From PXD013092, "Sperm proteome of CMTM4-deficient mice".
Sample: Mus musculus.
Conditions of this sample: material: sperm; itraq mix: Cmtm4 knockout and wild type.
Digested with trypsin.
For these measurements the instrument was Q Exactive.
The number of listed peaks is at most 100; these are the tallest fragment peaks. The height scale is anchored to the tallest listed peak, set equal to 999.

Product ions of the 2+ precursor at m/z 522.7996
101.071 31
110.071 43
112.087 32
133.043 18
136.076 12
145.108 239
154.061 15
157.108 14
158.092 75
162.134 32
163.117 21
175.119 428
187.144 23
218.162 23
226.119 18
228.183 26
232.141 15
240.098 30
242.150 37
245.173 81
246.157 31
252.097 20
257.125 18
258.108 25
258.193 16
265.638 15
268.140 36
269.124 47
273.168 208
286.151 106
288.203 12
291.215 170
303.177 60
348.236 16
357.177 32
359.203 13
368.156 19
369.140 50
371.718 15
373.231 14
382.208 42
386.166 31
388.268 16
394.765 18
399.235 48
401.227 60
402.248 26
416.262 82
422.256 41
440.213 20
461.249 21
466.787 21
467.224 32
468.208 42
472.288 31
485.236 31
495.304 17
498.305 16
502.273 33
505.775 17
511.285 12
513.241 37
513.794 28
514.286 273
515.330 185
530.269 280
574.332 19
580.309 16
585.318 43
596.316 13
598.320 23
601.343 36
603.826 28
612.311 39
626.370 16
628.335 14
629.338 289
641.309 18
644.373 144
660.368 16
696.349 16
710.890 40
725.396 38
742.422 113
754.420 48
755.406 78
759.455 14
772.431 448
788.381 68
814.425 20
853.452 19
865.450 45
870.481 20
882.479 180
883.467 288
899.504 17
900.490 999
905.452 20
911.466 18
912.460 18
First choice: (itraq4)-QQEVLQR
Match confidence: secure
Mods: an iTRAQ 4-plex tag on the N-terminus
Mass error: +0.1 ppm
Explained intensity: 55%
Cleavages seen: 6 of 6
From protein: Coiled-coil domain-containing protein 136 (Ccdc136, Q3TVA9)
Residues: 694-700
Protein's organism: Mus musculus
Observed mass: 1043.585 Da
Order taken from the database: none
Fragment annotation: imm Q = 101.071, imm R-NH3 = 112.087, cleaved tag = 145.108, y1-H2O = 157.108, y1-NH3 = 158.092, y1 = 175.119, int QE-H2O = 240.098, int LQ = 242.150, a1 = 245.173, int QE = 258.108, b1 = 273.168, y2-NH3 = 286.151, y2 = 303.177, int QEV = 357.177, a2 = 373.231, y3-NH3 = 399.235, b2 = 401.227, y3 = 416.262, y4-NH3 = 498.305, a3 = 502.273, b3-NH3 = 513.241, precursor-H2O 2+ = 513.794, precursor-NH3 2+ = 514.286, y4 = 515.330, b3 = 530.269, a4 = 601.343, b4-NH3 = 612.311, b4 = 629.338, y5 = 644.373, b5-NH3 = 725.396, b5 = 742.422, y6-H2O = 754.420, y6-NH3 = 755.406, y6 = 772.431, b6-NH3 = 853.452, b6 = 870.481